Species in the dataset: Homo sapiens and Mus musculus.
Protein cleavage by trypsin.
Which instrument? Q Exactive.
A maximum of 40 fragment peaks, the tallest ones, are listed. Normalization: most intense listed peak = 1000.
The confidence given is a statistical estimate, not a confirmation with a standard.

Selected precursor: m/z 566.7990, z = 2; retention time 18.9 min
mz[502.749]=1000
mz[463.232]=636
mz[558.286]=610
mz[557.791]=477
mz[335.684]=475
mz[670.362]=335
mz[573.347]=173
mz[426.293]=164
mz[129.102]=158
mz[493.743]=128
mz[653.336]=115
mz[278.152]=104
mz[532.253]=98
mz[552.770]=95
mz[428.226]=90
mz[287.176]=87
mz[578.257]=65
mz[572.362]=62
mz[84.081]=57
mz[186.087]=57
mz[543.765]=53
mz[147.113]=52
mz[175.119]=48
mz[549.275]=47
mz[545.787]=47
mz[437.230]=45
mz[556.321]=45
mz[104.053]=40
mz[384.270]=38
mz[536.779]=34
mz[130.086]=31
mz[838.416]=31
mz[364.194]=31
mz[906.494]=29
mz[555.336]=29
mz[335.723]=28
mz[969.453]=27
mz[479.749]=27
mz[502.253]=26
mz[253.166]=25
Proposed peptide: LRREN(deam)GQMK - confident
Monoisotopic mass: 1131.5819 Da
Error: +1.4 ppm
Intensity explained: 65%
Precursor neutral mass: 1131.583 Da
Order not fixed by the main ion series: L1-R3
Annotated peaks: 84.081 immonium K-NH3, 104.053 immonium M, 129.102 y1-H2O, 130.086 y1-NH3, 147.113 y1, 186.087 GQ internal, 253.166 b2-NH3, 278.152 y2, 335.684 b5^2, 364.194 b6^2, 426.293 b3, 428.226 b7^2, 463.232 y4, 493.743 b8^2, 555.336 b4, 557.791 parent-H2O^2, 558.286 parent-NH3^2, 578.257 y5, 653.336 b5-NH3, 670.362 b5, 838.416 b7-NH3, 969.453 b8-NH3